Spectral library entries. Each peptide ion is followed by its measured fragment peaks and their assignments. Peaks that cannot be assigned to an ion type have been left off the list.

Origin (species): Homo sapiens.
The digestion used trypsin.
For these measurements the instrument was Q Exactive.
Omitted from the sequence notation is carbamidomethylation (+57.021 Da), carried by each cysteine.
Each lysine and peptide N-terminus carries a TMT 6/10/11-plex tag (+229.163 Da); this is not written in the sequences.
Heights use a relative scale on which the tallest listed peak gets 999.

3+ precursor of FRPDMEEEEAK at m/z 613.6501
mz: 112.086; h: 84; id: immonium R-NH3
mz: 120.080; h: 264; id: immonium F
mz: 213.086; h: 207; id: internal PD
mz: 230.169; h: 999; id: tag ion
mz: 231.097; h: 131; id: internal EE-CO
mz: 241.081; h: 171; id: internal EE-H2O
mz: 259.092; h: 106; id: internal EE
mz: 267.173; h: 69; id: b(2)++
mz: 349.243; h: 81; id: a(1)
mz: 373.212; h: 841; id: b(4)++
mz: 376.274; h: 709; id: y(1)
mz: 377.237; h: 164; id: b(1)
mz: 447.311; h: 635; id: y(2)
mz: 503.253; h: 113; id: b(6)++
mz: 516.310; h: 363; id: b(2)-NH3
mz: 533.339; h: 102; id: b(2)
mz: 558.345; h: 114; id: y(3)-H2O
mz: 567.774; h: 122; id: b(7)++
mz: 576.353; h: 304; id: y(3)
mz: 632.296; h: 136; id: b(8)++
mz: 696.818; h: 85; id: b(9)++
mz: 705.397; h: 232; id: y(4)
mz: 728.390; h: 833; id: b(4)-NH3
mz: 745.417; h: 282; id: b(4)
mz: 816.428; h: 115; id: y(5)-H2O
mz: 834.437; h: 162; id: y(5)
mz: 859.429; h: 167; id: b(5)-NH3
mz: 988.472; h: 163; id: b(6)-NH3
mz: 1005.500; h: 90; id: b(6)
mz: 1094.517; h: 164; id: y(7)
mz: 1106.546; h: 84; id: a(7)
mz: 1134.545; h: 94; id: b(7)
mz: 1263.580; h: 95; id: b(8)
mz: 1364.625; h: 144; id: a(9)
mz: 1392.622; h: 77; id: b(9)
P(correct): 99%

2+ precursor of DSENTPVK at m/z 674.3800
mz: 169.134; h: 47; id: internal PV-CO
mz: 197.128; h: 25; id: internal PV
mz: 199.108; h: 28; id: internal TP
mz: 230.170; h: 999; id: tag ion
mz: 345.197; h: 318; id: b(1)
mz: 376.275; h: 585; id: y(1)
mz: 404.234; h: 115; id: a(2)
mz: 432.229; h: 137; id: b(2)
mz: 475.343; h: 87; id: y(2)
mz: 533.275; h: 156; id: a(3)
mz: 543.263; h: 23; id: b(3)-H2O
mz: 561.271; h: 276; id: b(3)
mz: 572.396; h: 654; id: y(3)
mz: 658.290; h: 27; id: b(4)-NH3
mz: 665.871; h: 30; id: prec-NH3++
mz: 748.365; h: 249; id: a(5)
mz: 758.349; h: 93; id: b(5)-H2O
mz: 776.361; h: 294; id: b(5)
mz: 787.490; h: 59; id: y(5)
mz: 855.405; h: 23; id: b(6)-H2O
mz: 944.487; h: 58; id: a(7)
mz: 972.478; h: 76; id: b(7)
mz: 1003.561; h: 68; id: y(7)
P(correct): 99%

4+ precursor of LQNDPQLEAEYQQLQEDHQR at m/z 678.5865
mz: 110.071; h: 100; id: immonium H
mz: 136.075; h: 521; id: immonium Y
mz: 158.092; h: 104; id: y(1)-NH3
mz: 173.091; h: 90; id: internal EA-CO
mz: 175.119; h: 433; id: y(1)
mz: 201.086; h: 150; id: internal EA
mz: 215.139; h: 81; id: internal LE-CO
mz: 226.118; h: 252; id: internal PQ
mz: 230.170; h: 411; id: tag ion
mz: 243.134; h: 113; id: internal LE
mz: 292.128; h: 110; id: internal YQ
mz: 303.176; h: 122; id: y(2)
mz: 315.258; h: 138; id: a(1)
mz: 343.253; h: 360; id: b(1)
mz: 440.235; h: 534; id: y(3)
mz: 471.312; h: 369; id: b(2)
mz: 555.263; h: 122; id: y(4)
mz: 557.360; h: 78; id: a(3)
mz: 585.354; h: 230; id: b(3)
mz: 683.354; h: 114; id: b(4)-NH3
mz: 684.303; h: 175; id: y(5)
mz: 700.380; h: 999; id: b(4)
mz: 795.334; h: 82; id: y(6)-NH3
mz: 812.361; h: 214; id: y(6)
mz: 897.496; h: 68; id: a(6)
mz: 925.444; h: 107; id: y(7)
mz: 925.497; h: 82; id: b(6)
mz: 1036.479; h: 84; id: y(8)-NH3
mz: 1053.501; h: 141; id: y(8)
P(correct): 99%